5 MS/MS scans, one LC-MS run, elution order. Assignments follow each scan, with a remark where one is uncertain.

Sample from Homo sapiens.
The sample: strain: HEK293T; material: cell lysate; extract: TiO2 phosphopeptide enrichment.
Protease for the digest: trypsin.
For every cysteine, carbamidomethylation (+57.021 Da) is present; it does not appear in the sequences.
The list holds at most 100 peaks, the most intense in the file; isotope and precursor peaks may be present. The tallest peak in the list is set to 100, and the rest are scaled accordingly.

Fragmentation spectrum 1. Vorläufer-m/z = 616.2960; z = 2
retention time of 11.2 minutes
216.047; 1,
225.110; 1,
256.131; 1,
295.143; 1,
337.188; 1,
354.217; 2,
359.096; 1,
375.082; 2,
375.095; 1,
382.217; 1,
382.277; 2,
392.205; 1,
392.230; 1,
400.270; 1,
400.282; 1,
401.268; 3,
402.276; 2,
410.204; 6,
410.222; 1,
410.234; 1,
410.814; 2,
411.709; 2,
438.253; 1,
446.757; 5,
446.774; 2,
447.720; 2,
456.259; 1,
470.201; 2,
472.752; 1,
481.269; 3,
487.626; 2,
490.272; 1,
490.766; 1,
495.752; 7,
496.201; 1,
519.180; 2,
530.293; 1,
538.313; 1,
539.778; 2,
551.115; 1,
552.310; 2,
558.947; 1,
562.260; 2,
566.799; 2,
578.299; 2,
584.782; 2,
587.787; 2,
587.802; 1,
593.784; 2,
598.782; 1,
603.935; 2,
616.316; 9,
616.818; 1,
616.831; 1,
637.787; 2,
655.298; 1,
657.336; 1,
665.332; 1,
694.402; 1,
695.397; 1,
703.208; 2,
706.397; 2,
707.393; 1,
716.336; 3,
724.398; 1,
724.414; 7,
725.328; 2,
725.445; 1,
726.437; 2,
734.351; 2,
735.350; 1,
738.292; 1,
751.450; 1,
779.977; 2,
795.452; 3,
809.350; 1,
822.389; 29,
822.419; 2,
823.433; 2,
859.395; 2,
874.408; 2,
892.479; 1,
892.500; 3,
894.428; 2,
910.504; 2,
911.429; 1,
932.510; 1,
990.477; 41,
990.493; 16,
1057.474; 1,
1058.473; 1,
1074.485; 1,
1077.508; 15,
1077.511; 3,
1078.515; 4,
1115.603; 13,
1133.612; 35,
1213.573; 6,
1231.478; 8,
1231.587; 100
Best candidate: GPSPAPASS[Phospho]PKR
Confidence: 55%
Runners-up: GPSPAPAS[Phospho]SPKR, probability 40%
The fragments leave the site open.
Ions assigned for the leading candidate:
256.131,int(SPA)
337.188,int(PAPA)
400.270,y3
410.204,b5
446.757,y9-H3PO4++
490.272,y10-H3PO4++
495.752,y9++
578.299,b7
587.787,y11++
665.332,b8
724.414,y7-H3PO4
725.328,y6
734.351,b9-H3PO4
735.350,b9-H3PO4 isotope
795.452,y8-H3PO4
822.389,y7
892.500,y9-H3PO4
990.477,y9
1057.474,b11
1058.473,b11 isotope
1077.508,y10
1078.515,y10 isotope
1231.587,p

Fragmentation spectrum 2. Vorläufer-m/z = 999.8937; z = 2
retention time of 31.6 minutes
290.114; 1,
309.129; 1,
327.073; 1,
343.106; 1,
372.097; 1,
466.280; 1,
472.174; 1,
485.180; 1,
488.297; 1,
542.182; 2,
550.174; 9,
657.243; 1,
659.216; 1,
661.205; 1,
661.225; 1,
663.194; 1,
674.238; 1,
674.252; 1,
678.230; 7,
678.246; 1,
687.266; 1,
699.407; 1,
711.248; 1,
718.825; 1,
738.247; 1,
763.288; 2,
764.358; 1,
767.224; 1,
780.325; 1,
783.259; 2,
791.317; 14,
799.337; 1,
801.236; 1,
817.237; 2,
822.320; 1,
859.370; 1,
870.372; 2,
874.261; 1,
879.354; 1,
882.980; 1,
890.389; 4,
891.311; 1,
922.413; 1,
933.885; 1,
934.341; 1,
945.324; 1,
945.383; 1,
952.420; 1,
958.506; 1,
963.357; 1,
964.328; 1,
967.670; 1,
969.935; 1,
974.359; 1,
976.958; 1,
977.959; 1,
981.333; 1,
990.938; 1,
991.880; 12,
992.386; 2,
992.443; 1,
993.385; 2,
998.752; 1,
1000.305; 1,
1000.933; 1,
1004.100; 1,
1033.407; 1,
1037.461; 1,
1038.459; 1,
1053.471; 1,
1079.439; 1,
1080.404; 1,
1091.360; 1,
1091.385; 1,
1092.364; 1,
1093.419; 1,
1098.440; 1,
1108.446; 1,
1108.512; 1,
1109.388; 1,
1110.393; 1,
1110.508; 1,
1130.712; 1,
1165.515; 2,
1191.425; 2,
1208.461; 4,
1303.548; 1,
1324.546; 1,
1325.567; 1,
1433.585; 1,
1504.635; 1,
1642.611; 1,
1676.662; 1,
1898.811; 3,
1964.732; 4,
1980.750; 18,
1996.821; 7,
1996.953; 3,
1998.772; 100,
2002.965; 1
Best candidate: QNNDSDCGAFVLQY[Phospho]CK
Confidence: 90%
Runners-up: none
Mass error: +4.0 ppm
Cleavages seen: 9 of 15
Ions assigned:
290.114,y2-NH3
472.174,b4
485.180,int(LQY[Phospho])
542.182,b5-NH3
550.174,y3
661.205,y4-NH3
674.238,b6
678.230,y4
791.317,y5
817.237,b7-NH3
874.261,b8-NH3
890.389,y6
1037.461,y7
1091.385,b10-H2O
1092.364,b10-NH3
1109.388,b10
1110.393,b10 isotope
1165.515,y9
1191.425,b11-NH3
1208.461,b11
1303.548,b12-H2O
1325.567,y10
1642.611,y13
1998.772,p

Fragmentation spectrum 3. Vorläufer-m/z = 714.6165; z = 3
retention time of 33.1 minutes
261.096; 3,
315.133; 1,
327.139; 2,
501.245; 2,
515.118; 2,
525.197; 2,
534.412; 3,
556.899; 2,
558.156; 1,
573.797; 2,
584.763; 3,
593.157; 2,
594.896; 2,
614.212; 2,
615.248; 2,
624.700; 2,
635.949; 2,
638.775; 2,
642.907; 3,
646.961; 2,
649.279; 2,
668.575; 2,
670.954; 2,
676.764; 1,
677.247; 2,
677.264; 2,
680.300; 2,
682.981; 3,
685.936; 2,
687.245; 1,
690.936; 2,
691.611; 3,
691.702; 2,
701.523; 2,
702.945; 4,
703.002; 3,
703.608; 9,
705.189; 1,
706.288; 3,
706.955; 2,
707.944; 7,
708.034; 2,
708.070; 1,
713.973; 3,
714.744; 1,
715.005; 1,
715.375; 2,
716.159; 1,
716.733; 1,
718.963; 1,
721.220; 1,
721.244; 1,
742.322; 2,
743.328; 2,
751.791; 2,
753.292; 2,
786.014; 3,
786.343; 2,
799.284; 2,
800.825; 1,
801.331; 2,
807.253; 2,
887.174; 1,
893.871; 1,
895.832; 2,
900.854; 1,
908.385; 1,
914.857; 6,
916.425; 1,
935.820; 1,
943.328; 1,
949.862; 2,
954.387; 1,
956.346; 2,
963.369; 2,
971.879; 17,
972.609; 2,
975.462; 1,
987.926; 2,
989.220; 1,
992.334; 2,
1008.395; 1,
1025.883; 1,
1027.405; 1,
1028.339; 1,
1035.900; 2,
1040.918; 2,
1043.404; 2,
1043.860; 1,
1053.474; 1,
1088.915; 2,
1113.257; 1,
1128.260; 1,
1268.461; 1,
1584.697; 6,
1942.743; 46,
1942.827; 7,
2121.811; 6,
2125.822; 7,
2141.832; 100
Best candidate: AQDY[Phospho]TWEDHGY[Phospho]SLIQR
Confidence: 98%
Runners-up: none
Mass error: -0.7 ppm
Cleavages seen: 10 of 15
Ions assigned:
315.133,b3
558.156,b4
584.763,y9++
649.279,y10++
690.936,y15+++
742.322,y11++
807.253,b12++
916.425,y7
963.369,y14-NH3++
971.879,y14++
1027.405,y15-NH3++
1035.900,y15++
1053.474,y8
1584.697,y12
1942.743,y14
2141.832,p

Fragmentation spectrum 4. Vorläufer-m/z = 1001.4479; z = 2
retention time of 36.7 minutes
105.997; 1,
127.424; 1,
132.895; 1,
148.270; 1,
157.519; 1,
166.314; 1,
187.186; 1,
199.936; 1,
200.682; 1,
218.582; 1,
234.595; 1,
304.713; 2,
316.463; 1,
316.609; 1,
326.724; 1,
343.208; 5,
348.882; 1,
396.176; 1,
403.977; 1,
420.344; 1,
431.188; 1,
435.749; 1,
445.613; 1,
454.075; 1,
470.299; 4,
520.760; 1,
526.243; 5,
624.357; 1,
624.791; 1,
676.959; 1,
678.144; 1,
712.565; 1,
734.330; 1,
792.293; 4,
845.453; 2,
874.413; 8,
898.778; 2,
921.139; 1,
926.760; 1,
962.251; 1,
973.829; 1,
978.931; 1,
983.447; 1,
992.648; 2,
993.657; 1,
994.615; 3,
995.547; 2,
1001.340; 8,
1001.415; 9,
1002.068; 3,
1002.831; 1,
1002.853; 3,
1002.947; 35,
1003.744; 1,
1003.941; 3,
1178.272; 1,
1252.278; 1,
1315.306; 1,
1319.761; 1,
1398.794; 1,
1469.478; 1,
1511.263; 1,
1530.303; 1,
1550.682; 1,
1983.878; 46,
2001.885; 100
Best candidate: EVIKPYDWT[Phospho]YTTDYK
Confidence: 15%
Runners-up: EVIKPY[Phospho]DWTYTTDYK, probability 15%; EVIKPYDWTYT[Phospho]TDYK, probability 10%; EVIKPYDWTY[Phospho]TTDYK, probability 10%
The fragments leave the site open.
Ions assigned for the leading candidate:
470.299,b4
526.243,y4
845.453,b7
2001.885,p

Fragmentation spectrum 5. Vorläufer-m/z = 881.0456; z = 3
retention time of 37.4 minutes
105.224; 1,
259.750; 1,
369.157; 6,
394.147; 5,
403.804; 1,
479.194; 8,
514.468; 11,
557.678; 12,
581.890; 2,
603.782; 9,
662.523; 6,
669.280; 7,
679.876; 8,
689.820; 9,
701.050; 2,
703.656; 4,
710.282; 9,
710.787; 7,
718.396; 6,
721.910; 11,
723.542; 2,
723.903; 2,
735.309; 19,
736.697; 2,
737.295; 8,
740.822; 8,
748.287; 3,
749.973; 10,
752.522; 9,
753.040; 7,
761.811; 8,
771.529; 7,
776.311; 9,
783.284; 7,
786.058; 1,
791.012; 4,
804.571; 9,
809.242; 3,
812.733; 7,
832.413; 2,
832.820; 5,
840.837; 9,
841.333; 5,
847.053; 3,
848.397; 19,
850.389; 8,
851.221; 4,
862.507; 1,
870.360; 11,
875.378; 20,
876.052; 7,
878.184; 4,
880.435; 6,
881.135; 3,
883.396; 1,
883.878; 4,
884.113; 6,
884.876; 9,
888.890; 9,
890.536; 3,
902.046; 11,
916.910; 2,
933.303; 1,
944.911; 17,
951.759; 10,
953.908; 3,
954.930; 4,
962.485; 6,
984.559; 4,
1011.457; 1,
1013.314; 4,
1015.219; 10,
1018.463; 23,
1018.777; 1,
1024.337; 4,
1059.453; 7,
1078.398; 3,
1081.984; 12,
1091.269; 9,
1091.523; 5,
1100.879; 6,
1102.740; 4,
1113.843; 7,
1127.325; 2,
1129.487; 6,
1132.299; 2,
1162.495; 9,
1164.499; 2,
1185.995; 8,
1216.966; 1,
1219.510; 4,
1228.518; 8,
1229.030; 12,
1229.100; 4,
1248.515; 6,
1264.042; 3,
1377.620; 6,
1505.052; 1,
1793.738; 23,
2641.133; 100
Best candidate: NASNPLAHY[Phospho]DTTADEILQQCDGK
Confidence: 85%
Runners-up: none
Mass error: -0.5 ppm
Cleavages seen: 9 of 22
Ions assigned:
369.157,b4-H2O
479.194,y4
710.282,b13-NH3++
710.787,b13-NH3++ isotope
735.309,y6
776.311,b14++
840.837,b15++
841.333,b15++ isotope
848.397,y7
875.378,p-NH3+++
944.911,b17-H2O++
953.908,b17++
1081.984,b19++
1219.510,b21++
1228.518,y21++
1229.030,y21++ isotope
1264.042,y22++
1377.620,y12
1793.738,b16
2641.133,p